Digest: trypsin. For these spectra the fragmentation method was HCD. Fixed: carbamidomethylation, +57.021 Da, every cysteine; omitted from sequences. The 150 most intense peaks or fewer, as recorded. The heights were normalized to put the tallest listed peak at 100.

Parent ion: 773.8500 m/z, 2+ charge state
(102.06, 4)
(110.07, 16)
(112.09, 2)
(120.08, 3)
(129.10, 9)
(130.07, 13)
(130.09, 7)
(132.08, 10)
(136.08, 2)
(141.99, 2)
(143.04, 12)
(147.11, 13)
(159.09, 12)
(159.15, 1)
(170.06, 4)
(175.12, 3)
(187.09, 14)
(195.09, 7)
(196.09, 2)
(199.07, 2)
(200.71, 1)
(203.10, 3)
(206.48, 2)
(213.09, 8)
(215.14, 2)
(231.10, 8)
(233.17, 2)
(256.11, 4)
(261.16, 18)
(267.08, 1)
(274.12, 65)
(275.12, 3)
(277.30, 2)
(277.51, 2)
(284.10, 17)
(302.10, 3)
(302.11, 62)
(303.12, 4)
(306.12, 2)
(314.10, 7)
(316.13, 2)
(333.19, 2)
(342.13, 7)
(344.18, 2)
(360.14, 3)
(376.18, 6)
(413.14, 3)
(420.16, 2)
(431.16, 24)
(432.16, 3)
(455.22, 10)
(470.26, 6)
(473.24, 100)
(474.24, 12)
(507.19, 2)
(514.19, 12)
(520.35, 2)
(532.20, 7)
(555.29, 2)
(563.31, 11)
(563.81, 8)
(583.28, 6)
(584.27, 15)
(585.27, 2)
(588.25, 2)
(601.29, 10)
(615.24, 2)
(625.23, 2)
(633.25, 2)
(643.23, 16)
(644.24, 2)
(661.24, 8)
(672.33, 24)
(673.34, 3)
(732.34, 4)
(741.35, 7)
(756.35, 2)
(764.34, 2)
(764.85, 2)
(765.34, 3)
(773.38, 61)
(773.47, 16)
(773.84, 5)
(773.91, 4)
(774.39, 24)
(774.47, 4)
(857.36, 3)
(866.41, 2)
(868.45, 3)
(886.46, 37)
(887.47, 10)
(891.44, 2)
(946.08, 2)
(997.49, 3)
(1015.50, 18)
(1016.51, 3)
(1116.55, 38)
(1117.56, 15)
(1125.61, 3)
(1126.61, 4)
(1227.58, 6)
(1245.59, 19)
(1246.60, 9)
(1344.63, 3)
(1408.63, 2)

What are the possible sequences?
1. N[Deamidated]WETEITAQPDGGK (prob. 90%)

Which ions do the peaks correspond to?
* 473.24 = y5
* 274.12 = a2
* 302.11 = b2
* 1116.55 = y11
* 886.46 = y9
* 672.33 = y7
* 431.16 = b3
* 1245.59 = y12
* 1015.50 = y10
* 261.16 = y3
* 284.10 = b2-18
* 643.23 = b5-18
* 1117.56 = y11 iso1
* 584.27 = y6-17
* 147.11 = y1
* 159.09 = W immonium
* 514.19 = b4-18
* 474.24 = y5 iso1
* 455.22 = y5-18
* 887.47 = y9 iso1
* 601.29 = y6
* 129.10 = y1-18
* 1246.60 = y12 iso1
* 661.24 = b5
* 231.10 = internal ET
* 213.09 = internal PD
* 130.09 = y1-17
* 342.13 = internal ETE-18
* 532.20 = b4
* 376.18 = y4
* 1227.58 = y12-18
* 583.28 = y6-18
* 303.12 = b2 iso1
* 102.06 = E immonium
* 1016.51 = y10 iso1
* 673.34 = y7 iso1
* 997.49 = y10-18
* 857.36 = b7-18
* 203.10 = internal ET-28
* 413.14 = b3-18
* 432.16 = b3 iso1
* 868.45 = y9-18
* 275.12 = a2 iso1
* 360.14 = internal ETE
* 765.34 = p-17^2
* 764.85 = p-18^2
* 756.35 = y8-17
* 644.24 = b5-18 iso1
* 585.27 = y6-17 iso1
* 316.13 = internal WE
* 215.14 = internal IT
* 633.25 = a5
* 344.18 = internal TEI

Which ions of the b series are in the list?
b2, b3, b4 and b5.

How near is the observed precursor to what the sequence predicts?
From the calculated m/z, 773.8546, an error of -6.0 ppm follows.

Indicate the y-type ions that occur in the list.
y1, y3, y4, y5, y6, y7, y9, y10, y11 and y12.

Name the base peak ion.
The identity of the m/z 473.24 peak is y5: the last 5 residues (PDGGK), charge 1+.